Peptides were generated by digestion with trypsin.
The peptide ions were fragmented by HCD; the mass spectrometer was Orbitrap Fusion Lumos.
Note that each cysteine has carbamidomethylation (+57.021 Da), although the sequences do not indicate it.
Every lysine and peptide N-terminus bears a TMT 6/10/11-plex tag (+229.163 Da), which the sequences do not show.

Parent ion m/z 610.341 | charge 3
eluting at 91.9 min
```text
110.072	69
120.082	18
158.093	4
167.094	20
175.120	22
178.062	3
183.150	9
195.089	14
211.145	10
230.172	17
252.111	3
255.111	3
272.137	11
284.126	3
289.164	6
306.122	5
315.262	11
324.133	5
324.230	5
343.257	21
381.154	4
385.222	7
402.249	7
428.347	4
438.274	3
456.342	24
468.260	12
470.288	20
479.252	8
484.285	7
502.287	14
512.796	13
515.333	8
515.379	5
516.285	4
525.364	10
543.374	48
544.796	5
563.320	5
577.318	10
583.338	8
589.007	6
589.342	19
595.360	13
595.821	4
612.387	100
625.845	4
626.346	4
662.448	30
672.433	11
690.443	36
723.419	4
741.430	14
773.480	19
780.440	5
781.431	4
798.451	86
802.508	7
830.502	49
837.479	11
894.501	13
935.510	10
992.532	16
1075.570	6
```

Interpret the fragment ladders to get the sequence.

Precursor (3+) at m/z 610.341: neutral mass 1828.001 Da.

y series | from C-terminus | start H2O + H+ (19.018):
y1 175.120: +156.102 = R
y2 289.164: +114.044 = N
y3 402.249: +113.085 = L/I
y4 515.333: +113.084 = L/I
y5 612.387: +97.054 = P
y6 741.430: +129.043 = E
y7 798.451: +57.021 = G
y8 935.510: +137.059 = H
y9 992.532: +57.022 = G
Subtract the last y ion from the whole peptide (MH+): 836.48 = an unresolved gap

b fragments, read from the N-terminus, starting with one proton (1.007):
b1 343.257: +342.250 = L/I with the terminal +229.16
b2 456.342: +113.085 = L/I
b3 543.374: +87.032 = S
b4 690.443: +147.069 = F
b5 837.479: +147.036 = M(+15.99)
b6 894.501: +57.022 = G

The match is LLSFM[+15.9949]GHGEPLLNR (calculated mass 1827.987 Da). Caveat: nothing in these steps tells L from I.

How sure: 99%
Interpreted peaks: 175.120 is y1 +R; 289.164 is y2 +N; 402.249 is y3 +L; 515.333 is y4 +L; 612.387 is y5 +P; 741.430 is y6 +E; 798.451 is y7 +G; 935.510 is y8 +H; 468.260 is y8++; 992.532 is y9 +G; 343.257 is b1 +L; 456.342 is b2 +L; 543.374 is b3 +S; 690.443 is b4 +F; 837.479 is b5 +M[+15.9949]; 894.501 is b6 +G; 516.285 is b7++ +H; 544.796 is b8++ +G; 158.093 is y1-NH3; 272.137 is y2-NH3; 385.222 is y3-NH3; 595.360 is y5-NH3; 723.419 is y6-H2O; 780.440 is y7-H2O; 781.431 is y7-NH3; 1075.570 is y10-CH4SO; 525.364 is b3-H2O; 672.433 is b4-H2O; 773.480 is b5-CH4SO; 830.502 is b6-CH4SO; 315.262 is a1; 428.347 is a2; 515.379 is a3; 662.448 is a4; 589.007 is precursor-CH4SO+++; 167.094 is internal-GH-CO; 183.150 is internal-PL-CO; 195.089 is internal-GH; 211.145 is internal-PL; 252.111 is internal-GHG; 284.126 is internal-GEP; 306.122 is internal-HGE-H2O; 324.133 is internal-HGE; 324.230 is internal-PLL; 381.154 is internal-GHGE; 438.274 is internal-PLLN; 110.072 is imm H; 120.082 is imm F; 230.172 is tag ion